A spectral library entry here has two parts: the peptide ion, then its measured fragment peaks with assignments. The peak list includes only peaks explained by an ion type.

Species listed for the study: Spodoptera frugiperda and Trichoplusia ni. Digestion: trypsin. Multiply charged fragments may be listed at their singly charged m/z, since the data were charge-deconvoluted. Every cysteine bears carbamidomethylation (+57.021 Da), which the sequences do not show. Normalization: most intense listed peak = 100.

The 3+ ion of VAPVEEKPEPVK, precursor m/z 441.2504
129.10|15% y1-H2O
130.09|6% y1-NH3
141.10|1% int. AP-CO
143.12|28% a2
147.11|15% y1
169.10|2% int. AP
169.13|36% int. PV-CO
171.11|14% b2
197.13|18% int. PV
201.12|2% int. VE-CO
227.10|2% int. PE
229.12|2% int. VE
285.17|5% y5 2+
324.16|1% int. PEP
326.17|7% int. PVE
343.23|21% y3
413.73|2% y7 2+
423.22|2% int. PEPV
455.21|5% int. PVEE
569.33|25% y5
583.31|3% int. PVEEK
697.42|7% y6
826.46|12% y7
937.50|17% y8-H2O
955.51|52% y8
1054.58|41% y9
1151.63|100% y10
1222.68|7% y11
Posterior probability: 99%

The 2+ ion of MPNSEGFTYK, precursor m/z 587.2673
129.10|7% y1-H2O
130.09|3% y1-NH3
136.08|7% immonium Y
147.11|10% y1
201.11|6% a2
212.10|11% int. PN
229.10|2% b2
299.13|2% int. PNS
310.18|9% y2
411.22|8% y3
428.18|3% int. PNSE
512.74|3% y9-H2O 2+
558.30|3% y4
615.32|14% y5
744.36|9% y6
831.38|21% y7
928.41|7% y8-NH3
945.43|52% y8
1025.46|19% y9-NH3
1042.49|100% y9
Posterior probability: 99%

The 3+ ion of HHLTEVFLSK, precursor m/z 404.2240
120.08|78% immonium F
129.10|28% y1-H2O
130.09|19% y1-NH3
138.07|2% b2 2+
147.11|42% y1
187.14|5% int. LT-CO
201.12|11% int. LS
215.14|3% int. LT
216.13|23% y2-H2O
219.15|7% int. VF-CO
229.12|7% int. EV
234.14|88% y2
236.13|19% b4-H2O 2+
245.13|15% b4 2+
247.13|3% a2
247.15|3% int. VF
275.13|100% b2
300.65|13% b5-H2O 2+
309.65|5% b5 2+
347.23|40% y3
370.20|50% b3-H2O
388.21|21% b3
471.25|26% b4-H2O
489.26|17% b4
494.30|48% y4
590.30|5% a5
593.37|7% y5
600.29|29% b5-H2O
618.30|35% b5
699.35|5% b6-H2O
717.37|13% b6
722.41|10% y6
Posterior probability: 99%

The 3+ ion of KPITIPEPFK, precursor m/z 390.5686
120.08|32% immonium F
129.10|17% y1-H2O
147.11|27% y1
226.16|12% b2
294.18|44% y2
321.23|14% b3-H2O
339.24|20% b3
422.27|62% b4-H2O
440.29|100% b4
502.27|17% y4-H2O
503.30|16% b9-H2O 2+
535.36|15% b5-H2O
553.37|55% b5
617.33|66% y5
Posterior probability: 99%